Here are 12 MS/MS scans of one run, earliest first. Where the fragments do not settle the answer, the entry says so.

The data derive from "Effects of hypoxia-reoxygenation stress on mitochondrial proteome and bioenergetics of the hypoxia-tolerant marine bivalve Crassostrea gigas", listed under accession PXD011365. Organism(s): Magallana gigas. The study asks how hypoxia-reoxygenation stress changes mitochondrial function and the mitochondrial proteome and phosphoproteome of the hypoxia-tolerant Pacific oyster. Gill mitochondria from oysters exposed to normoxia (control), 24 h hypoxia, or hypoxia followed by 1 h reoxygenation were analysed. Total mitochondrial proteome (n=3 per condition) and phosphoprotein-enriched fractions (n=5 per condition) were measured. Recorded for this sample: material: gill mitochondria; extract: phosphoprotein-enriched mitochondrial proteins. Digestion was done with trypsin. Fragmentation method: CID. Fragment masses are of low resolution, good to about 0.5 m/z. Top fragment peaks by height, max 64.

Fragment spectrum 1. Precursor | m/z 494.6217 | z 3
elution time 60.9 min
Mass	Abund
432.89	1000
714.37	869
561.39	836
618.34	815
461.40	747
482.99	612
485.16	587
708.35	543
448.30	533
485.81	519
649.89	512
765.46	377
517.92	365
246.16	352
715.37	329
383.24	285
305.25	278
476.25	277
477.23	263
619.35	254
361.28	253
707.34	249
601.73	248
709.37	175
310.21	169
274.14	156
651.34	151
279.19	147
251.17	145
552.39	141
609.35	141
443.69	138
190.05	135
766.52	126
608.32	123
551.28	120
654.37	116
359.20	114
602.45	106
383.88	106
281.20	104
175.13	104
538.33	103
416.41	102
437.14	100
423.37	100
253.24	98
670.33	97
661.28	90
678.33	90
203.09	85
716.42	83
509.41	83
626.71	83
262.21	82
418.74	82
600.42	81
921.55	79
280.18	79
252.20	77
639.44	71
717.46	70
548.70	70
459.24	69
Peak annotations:
y1 175.13
y2 262.21
y5^2+ 281.20
y7^2+ 359.20
y3 361.28
b7^2+ 383.24
y8^2+ 416.41
b8^2+ 432.89
y4 448.30
b9^2+ 461.40
b10^2+ 517.92
b5 538.33
b11-H2O^2+ 552.39
y5 561.39
y6-H2O 600.42
y6 618.34
y6 iso1 619.35
b6 651.34
b13^2+ 654.37
b7 765.46
b7 iso1 766.52
b9 921.55
Proposed peptide: (cam)-GVRPAINVGLSVSR
Posterior probability: 60%
Next best: another sequence or form - 40%

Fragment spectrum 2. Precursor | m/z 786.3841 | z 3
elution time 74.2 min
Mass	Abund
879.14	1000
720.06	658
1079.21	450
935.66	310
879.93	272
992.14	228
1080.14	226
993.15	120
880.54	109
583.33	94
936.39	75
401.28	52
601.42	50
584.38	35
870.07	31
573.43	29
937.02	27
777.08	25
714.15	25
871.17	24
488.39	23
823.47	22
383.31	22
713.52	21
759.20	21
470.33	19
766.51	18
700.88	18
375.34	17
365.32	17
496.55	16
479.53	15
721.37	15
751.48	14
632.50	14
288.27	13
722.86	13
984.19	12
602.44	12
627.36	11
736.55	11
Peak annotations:
b4 488.39
a5 573.43
b5-H2O 583.33
b5-H2O iso1 584.38
b5 601.42
b5 iso1 602.44
y21^3+ 720.06
b15-H2O^2+ 759.20
y8 823.47
y18-H2O^2+ 870.07
y18^2+ 879.14
y19^2+ 935.66
y20^2+ 992.14
y21^2+ 1079.21
Proposed peptide: TVC(pam)LIPTSAHGTNPASAQMAGMK
Posterior probability: 40%
Next best: another sequence or form - 60%

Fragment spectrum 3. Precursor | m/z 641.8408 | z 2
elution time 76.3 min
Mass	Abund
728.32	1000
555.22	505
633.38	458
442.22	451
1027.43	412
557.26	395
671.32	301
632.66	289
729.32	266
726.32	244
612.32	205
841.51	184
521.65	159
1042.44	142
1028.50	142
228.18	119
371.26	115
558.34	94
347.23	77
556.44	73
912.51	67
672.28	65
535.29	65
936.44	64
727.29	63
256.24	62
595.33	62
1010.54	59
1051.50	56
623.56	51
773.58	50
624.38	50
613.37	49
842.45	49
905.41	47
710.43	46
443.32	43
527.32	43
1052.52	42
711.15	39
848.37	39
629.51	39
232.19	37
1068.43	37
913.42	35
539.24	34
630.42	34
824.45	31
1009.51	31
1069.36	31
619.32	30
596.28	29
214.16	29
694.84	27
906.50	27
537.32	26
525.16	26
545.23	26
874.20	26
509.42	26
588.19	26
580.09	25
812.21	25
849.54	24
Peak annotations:
y2-H2O 214.16
a2 228.18
y2 232.19
b2 256.24
y3 347.23
b3 371.26
b4 442.22
b4 iso1 443.32
a5 527.32
b5-H2O 537.32
y5-H2O 539.24
b5 555.22
y5 557.26
y5 iso1 558.34
b6 612.32
b6 iso1 613.37
precursor-H2O^2+ 632.66
y6 671.32
y6 iso1 672.28
b7 726.32
b7 iso1 727.29
y7 728.32
y7 iso1 729.32
y8-NH3 824.45
y8 841.51
y8 iso1 842.45
y9 912.51
y9 iso1 913.42
b9 936.44
y10-H2O 1009.51
y10-NH3 1010.54
y10 1027.43
y10 iso1 1028.50
b10 1051.50
b10 iso1 1052.52
Proposed peptide: (cam)-VVDALGNPIDGR
Posterior probability: 75%
Next best: another sequence or form - 25%

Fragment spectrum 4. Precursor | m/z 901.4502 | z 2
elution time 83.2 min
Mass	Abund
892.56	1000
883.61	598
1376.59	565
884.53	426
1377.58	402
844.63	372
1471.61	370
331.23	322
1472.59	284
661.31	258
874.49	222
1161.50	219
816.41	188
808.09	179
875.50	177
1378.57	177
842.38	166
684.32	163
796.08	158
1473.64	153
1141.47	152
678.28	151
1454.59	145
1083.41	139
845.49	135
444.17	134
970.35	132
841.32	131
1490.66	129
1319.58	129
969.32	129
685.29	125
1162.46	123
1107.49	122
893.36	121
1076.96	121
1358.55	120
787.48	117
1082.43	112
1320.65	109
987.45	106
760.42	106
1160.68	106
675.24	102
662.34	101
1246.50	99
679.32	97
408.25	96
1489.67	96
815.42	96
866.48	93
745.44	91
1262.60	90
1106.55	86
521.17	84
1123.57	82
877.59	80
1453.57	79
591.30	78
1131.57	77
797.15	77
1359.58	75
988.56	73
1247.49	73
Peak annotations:
y3 331.23
b4-H2O 408.25
y4 444.17
y6 661.31
y6 iso1 662.34
y14^2+ 745.44
y7 760.42
y15^2+ 796.08
b8 815.42
y16^2+ 844.63
y8 874.49
precursor-H2O^2+ 892.56
y9 987.45
y9 iso1 988.56
b11-H2O 1123.57
b11 1141.47
y10 1161.50
y10 iso1 1162.46
y11 1262.60
y12 1319.58
y12 iso1 1320.65
b13 1358.55
y13 1376.59
y13 iso1 1377.58
b14-H2O 1453.57
b14-NH3 1454.59
b14 1471.61
b14 iso1 1472.59
y14 1489.67
Proposed peptide: NPTLGGTC(pam)LNVGC(cam)IPSK
Posterior probability: 90%
Next best: none
Modifications: propionamide on C8 and carbamidomethylation on C13; Mass error: -0.2 ppm; Intensity explained: 55%

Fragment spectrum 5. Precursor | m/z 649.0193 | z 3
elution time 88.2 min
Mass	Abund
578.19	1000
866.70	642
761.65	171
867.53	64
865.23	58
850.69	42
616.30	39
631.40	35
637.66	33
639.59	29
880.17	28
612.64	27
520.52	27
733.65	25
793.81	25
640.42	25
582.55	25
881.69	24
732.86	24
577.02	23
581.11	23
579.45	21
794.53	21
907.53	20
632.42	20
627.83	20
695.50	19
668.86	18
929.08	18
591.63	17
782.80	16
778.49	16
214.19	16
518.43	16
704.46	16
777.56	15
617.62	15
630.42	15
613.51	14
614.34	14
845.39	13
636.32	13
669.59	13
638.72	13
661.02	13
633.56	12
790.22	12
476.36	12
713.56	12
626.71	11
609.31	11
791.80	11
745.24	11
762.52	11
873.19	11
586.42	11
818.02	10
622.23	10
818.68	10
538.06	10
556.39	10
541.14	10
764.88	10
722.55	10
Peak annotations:
y11^2+ 577.02
y5 578.19
y12^2+ 612.64
y15^2+ 732.86
y16^2+ 761.65
b18^2+ 850.69
y18^2+ 866.70
Proposed peptide: VNPLGGAIALGHPLGC(pam)TGAR
Posterior probability: 65%
Next best: another sequence or form - 35%

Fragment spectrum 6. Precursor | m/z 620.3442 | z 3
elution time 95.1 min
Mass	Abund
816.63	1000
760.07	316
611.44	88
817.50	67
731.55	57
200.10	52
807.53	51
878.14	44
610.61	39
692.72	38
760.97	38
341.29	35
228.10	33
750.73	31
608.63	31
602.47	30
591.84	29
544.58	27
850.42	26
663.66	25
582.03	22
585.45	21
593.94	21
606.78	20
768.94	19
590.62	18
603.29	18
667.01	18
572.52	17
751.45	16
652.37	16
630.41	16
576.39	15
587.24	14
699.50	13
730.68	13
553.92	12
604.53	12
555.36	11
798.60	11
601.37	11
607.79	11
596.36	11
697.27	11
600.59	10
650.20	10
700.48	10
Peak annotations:
a2 200.10
b2 228.10
b3 341.29
y9-H2O^2+ 593.94
y12^2+ 731.55
y13^2+ 760.07
y14-H2O^2+ 807.53
y14^2+ 816.63
Proposed peptide: NILGGTVFREPIIC(pam)QK
Posterior probability: 30%
Next best: another sequence or form - 70%

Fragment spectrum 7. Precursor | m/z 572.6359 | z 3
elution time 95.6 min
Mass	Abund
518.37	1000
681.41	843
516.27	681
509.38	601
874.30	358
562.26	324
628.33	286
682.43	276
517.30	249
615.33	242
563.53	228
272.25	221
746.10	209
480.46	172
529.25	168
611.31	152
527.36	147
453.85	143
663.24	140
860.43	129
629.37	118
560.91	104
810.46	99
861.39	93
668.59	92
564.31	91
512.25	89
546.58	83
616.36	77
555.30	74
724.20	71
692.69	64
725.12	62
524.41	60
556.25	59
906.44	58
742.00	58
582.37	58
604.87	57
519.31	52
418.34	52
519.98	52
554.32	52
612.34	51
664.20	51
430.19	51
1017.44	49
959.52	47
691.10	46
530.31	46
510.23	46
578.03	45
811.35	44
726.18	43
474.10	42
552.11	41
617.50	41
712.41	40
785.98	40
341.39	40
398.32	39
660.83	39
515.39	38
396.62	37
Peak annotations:
b8^2+ 418.34
b9^2+ 453.85
y10-H2O^2+ 509.38
y10^2+ 518.37
b10^2+ 527.36
y5 562.26
b11^2+ 578.03
b5 582.37
y6 663.24
y6 iso1 664.20
b6 681.41
b6 iso1 682.43
b14^2+ 742.00
y7 810.46
y7 iso1 811.35
b9 906.44
Proposed peptide: HIIFAVPGAFTPGC(pam)SK
Posterior probability: 35%
Next best: another sequence or form - 65%

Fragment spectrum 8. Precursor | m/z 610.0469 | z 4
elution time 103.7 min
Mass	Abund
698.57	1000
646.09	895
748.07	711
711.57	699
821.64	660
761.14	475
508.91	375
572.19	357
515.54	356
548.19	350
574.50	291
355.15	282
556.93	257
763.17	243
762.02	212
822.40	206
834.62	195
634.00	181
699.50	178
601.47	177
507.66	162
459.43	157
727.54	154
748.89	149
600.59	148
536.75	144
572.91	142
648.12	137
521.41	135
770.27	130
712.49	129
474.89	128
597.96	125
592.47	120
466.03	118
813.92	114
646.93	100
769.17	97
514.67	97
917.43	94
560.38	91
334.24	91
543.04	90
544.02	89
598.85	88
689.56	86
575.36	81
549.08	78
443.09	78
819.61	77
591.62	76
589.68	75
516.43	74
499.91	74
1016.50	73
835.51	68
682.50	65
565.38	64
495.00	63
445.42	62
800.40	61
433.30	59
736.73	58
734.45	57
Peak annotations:
y4 433.30
b8^2+ 459.43
y13^3+ 474.89
b9^2+ 508.91
y15^3+ 556.93
y11^2+ 572.19
b10^2+ 574.50
y12^2+ 646.09
b11^2+ 648.12
y13^2+ 711.57
y14^2+ 761.14
b7 770.27
y15^2+ 834.62
b8 917.43
b9 1016.50
Proposed peptide: LHGDSPYFVMFGPD(me)IC(cam)GPGTKK
Posterior probability: 25%
Next best: LHGDSPYFVMFGPDIC(cam)GPGTK(me)K - 10%; another sequence or form - 65%
The site of the modification is ambiguous.

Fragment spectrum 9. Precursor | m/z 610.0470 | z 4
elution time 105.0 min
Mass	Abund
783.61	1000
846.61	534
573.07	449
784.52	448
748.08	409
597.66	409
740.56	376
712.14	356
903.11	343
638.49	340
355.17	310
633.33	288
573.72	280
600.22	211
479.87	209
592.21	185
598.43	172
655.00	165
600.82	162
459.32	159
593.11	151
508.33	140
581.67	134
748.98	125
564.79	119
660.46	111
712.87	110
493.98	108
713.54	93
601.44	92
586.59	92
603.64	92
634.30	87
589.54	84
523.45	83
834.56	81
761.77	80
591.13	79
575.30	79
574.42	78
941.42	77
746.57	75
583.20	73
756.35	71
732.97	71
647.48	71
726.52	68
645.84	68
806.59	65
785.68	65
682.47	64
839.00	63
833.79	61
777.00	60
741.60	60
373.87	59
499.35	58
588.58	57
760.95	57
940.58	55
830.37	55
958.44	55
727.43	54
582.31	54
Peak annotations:
y5 459.32
y9^2+ 479.87
y10^2+ 508.33
b15^3+ 564.79
y6 633.33
y6 iso1 634.30
b11^2+ or b6 638.49
y12^2+ 647.48
b17^3+ 660.46
b12^2+ 712.14
b13^2+ 740.56
y7 746.57
b15^2+ 846.61
b16^2+ 903.11
y9-H2O 940.58
y9 958.44
Proposed peptide: KLHGDSPYFVMFGPDIC(pam)GPGTK
Posterior probability: 40%
Next best: another sequence or form - 60%

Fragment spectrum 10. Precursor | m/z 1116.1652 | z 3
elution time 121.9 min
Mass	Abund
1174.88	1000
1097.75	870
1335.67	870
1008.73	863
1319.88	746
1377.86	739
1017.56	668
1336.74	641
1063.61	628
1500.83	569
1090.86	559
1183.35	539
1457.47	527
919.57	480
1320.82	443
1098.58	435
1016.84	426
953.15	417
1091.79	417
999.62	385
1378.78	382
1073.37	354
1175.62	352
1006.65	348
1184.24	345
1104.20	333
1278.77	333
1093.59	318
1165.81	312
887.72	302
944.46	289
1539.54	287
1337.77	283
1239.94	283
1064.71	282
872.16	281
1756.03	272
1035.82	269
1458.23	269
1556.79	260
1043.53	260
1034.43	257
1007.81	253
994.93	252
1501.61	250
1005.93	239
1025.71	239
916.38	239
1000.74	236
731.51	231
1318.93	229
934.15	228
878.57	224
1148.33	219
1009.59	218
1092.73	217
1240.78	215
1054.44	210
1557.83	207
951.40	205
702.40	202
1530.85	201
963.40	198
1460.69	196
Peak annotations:
y7 731.51
y19-H2O^2+ 878.57
y19^2+ 887.72
y9 919.57
y20^2+ 953.15
b8-H2O 963.40
b17^2+ 1005.93
y10 1006.65
y10 iso1 1007.81
y21^2+ 1016.84
b18-H2O^2+ 1025.71
b18^2+ 1034.43
y11 1063.61
y11 iso1 1064.71
y22^2+ 1090.86
b10-H2O 1148.33
y24^2+ 1183.35
y25^2+ 1239.94
y14 1278.77
y26^2+ 1319.88
y15 1335.67
y28^2+ 1457.47
y29^2+ 1500.83
Proposed peptide: ESESC(cam)DC(cam)LQGFQMTHSLGGGTGSGMGTLLISK selected as M+1
Posterior probability: 90%
Next best: none
Modifications: carbamidomethylation on C5 and carbamidomethylation on C7; Intensity explained: 39%; Protein's organism: Magallana gigas

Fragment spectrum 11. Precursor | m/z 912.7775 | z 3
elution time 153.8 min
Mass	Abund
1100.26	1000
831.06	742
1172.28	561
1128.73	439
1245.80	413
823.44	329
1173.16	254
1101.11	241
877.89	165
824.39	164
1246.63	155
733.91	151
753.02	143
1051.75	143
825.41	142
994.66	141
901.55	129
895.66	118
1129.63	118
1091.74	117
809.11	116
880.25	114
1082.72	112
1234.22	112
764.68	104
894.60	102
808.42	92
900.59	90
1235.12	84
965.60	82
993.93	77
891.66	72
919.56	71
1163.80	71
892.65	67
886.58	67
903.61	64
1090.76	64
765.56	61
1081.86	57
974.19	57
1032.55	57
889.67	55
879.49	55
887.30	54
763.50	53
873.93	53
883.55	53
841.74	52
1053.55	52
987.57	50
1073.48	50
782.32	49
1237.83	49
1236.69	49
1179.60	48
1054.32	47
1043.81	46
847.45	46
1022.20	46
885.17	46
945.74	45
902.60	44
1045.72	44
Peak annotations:
y20^3+ 733.91
y21^3+ 753.02
y14^2+ 808.42
y23^3+ 831.06
y8 919.56
y17^2+ 965.60
y9 1032.55
y19^2+ 1051.75
y20^2+ 1100.26
y21^2+ 1128.73
y22^2+ 1172.28
y23^2+ 1245.80
Proposed peptide: VFFSGPN(deam)GNTVSPFHDIPLFANTEK
Posterior probability: 80%
Next best: VFFSGPNGN(deam)TVSPFHDIPLFANTEK - 15%
The site of the modification is ambiguous.

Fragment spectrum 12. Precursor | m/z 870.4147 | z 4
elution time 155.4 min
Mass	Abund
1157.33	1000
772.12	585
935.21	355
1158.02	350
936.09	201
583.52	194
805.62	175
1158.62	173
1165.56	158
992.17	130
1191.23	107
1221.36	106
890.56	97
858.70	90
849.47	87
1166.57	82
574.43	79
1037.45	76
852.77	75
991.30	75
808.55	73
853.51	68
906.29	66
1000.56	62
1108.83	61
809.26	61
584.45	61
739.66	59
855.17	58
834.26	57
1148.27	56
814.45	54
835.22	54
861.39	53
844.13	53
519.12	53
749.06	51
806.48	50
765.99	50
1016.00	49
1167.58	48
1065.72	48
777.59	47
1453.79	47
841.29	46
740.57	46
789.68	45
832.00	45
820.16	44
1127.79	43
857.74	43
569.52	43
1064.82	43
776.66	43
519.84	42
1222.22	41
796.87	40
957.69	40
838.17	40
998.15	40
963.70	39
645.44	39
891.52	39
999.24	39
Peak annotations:
b9^2+ 583.52
y21^3+ 772.12
b13^2+ 805.62
b7 or b15-H2O^2+ 890.56
y17^2+ 935.21
b8 1037.45
y21^2+ 1157.33
b9 1165.56
b9 iso1 1166.57
y22^2+ 1221.36
Proposed peptide: FRC(cam)PESLFQPSFLGMESAGIHETTYNSIMK selected as M+1
Posterior probability: 90%
Next best: none
Modifications: carbamidomethylation on C3; Intensity explained: 44%